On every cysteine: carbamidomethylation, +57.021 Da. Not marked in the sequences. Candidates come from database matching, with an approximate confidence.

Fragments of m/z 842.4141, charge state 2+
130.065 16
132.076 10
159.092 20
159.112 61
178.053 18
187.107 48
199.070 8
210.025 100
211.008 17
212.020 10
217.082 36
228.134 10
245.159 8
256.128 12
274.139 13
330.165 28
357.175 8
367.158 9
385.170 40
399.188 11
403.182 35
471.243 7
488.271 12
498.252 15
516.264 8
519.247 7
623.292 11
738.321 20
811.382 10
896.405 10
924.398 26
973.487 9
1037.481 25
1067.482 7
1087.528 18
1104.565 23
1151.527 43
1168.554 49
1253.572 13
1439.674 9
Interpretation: unidentified

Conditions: Organisms in this study: Homo sapiens and Mus musculus. The digestion used trypsin. The peptides were measured on Q Exactive.